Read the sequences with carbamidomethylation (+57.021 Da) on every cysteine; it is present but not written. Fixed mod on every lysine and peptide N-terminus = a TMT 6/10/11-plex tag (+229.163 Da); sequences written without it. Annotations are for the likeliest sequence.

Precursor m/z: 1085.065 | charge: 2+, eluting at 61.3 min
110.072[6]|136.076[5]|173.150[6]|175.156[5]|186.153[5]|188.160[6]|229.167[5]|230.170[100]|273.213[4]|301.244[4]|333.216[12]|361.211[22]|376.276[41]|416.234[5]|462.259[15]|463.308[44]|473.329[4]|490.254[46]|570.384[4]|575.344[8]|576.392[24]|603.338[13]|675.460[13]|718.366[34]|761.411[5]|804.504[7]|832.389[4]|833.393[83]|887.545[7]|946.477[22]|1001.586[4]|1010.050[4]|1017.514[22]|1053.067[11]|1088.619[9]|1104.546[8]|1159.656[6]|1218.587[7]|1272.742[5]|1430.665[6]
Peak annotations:
- 376.276: y1 +K
- 463.308: y2 +S
- 576.392: y3 +I
- 675.460: y4 +V
- 804.504: y5 +E
- 361.211: b1 +M
- 490.254: b2 +E
- 603.338: b3 +I
- 718.366: b4 +D
- 833.393: b5 +D
- 946.477: b6 +L
- 1017.514: b7 +A
- 1104.546: b8 +S
- 1218.587: b9 +N
- 887.545: y6-CH4SO
- 1001.586: y7-CH4SO
- 1088.619: y8-CH4SO
- 1159.656: y9-CH4SO
- 1272.742: y10-CH4SO
- 1430.665: b11-CH4SO
- 333.216: a1
- 462.259: a2
- 575.344: a3
- 1053.067: parent-CH4SO²⁺
- 230.170: cleaved tag
Putative peptide: MEIDDLASNM(+15.99)EVISK
Conf.: secure, 99%
Other contenders: n/a
Modified residues: oxidation on M10
Molecular formula: C86[13C]8H159N19[15N]2O32S2
Theoretical neutral mass: 2168.1111 Da
Intensity explained: 89%
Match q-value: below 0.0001
From protein: Myosin-1 (Myh1, Q5SX40)
Organism: Mus musculus
Precursor neutral mass: 2168.115 Da
Order not fixed by the main ion series: none

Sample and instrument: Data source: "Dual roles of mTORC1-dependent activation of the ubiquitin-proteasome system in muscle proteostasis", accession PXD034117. The material is from Mus musculus. Recorded for this sample: material: skeletal muscle. Proteolysis: trypsin. The measurements were made on Q Exactive HF.